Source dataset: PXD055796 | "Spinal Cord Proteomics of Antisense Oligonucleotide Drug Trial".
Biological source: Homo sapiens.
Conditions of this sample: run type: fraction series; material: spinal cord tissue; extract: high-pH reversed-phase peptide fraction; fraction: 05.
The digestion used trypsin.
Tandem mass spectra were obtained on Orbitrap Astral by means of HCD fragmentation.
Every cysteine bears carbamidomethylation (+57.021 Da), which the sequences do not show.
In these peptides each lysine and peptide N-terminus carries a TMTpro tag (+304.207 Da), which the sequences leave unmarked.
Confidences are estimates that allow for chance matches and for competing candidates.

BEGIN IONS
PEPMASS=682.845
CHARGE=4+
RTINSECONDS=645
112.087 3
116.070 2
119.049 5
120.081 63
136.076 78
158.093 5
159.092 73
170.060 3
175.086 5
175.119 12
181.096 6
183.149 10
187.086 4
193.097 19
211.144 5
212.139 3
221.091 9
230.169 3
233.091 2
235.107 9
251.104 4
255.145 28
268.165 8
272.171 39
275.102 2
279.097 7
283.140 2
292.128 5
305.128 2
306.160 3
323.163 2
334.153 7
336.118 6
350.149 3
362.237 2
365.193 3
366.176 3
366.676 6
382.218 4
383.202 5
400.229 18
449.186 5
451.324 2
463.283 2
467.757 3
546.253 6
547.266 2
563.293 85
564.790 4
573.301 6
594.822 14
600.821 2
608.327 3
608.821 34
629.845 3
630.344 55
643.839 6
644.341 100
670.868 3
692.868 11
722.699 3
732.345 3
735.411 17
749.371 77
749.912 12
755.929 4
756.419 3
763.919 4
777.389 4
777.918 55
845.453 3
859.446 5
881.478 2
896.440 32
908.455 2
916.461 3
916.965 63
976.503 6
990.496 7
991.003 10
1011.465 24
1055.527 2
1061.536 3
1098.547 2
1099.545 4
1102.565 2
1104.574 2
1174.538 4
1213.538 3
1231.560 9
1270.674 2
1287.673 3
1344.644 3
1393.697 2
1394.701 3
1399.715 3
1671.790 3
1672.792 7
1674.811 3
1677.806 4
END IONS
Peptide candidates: {"GTWERPGGAAPLGYDFWYQPR": "confident, 99%"}
Modified residues: only the fixed ones
Backbone bonds with an ion: 16 of 20
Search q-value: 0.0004
From protein: Methanethiol oxidase (SELENBP1, Q13228)
Organism: Homo sapiens
Observed mass: 2727.351 Da
Explained peaks:
| m/z | ion |
|---|---|
| 112.087 | immonium R-NH3 |
| 120.081 | immonium F |
| 136.076 | immonium Y |
| 158.093 | y1-NH3+ |
| 159.092 | immonium W |
| 175.119 | y1+ |
| 183.149 | int. PL-CO |
| 193.097 | int. GY-CO |
| 211.144 | int. PL |
| 221.091 | int. GY |
| 251.104 | int. YD-CO |
| 255.145 | y2-NH3+ |
| 268.165 | int. PLG |
| 272.171 | y2+ |
| 279.097 | int. YD |
| 283.140 | int. PGGA |
| 292.128 | int. YQ |
| 306.160 | int. FW-CO |
| 334.153 | int. FW |
| 336.118 | int. GYD |
| 350.149 | int. WY |
| 362.237 | b1+ |
| 366.676 | y5-NH3++ |
| 382.218 | y3-H2O+ |
| 383.202 | y3-NH3+ |
| 400.229 | y3+ |
| 463.283 | b2+ |
| 467.757 | b5++ |
| 546.253 | int. PLGYD |
| 563.293 | y4+ |
| 564.790 | b8-NH3++ |
| 573.301 | b8++ |
| 608.821 | b9++ |
| 644.341 | b10++ |
| 692.868 | b11++ |
| 732.345 | y5-NH3+ |
| 749.371 | y5+ |
| 777.918 | b13++ |
| 859.446 | b14++ |
| 896.440 | y6+ |
| 908.455 | b15-NH3++ |
| 916.965 | b15++ |
| 990.496 | b16++ |
| 991.003 | b16++ 13C |
| 1011.465 | y7+ |
| 1174.538 | y8+ |
| 1213.538 | y9-H2O+ |
| 1231.560 | y9+ |
| 1287.673 | b10+ |
| 1344.644 | y10+ |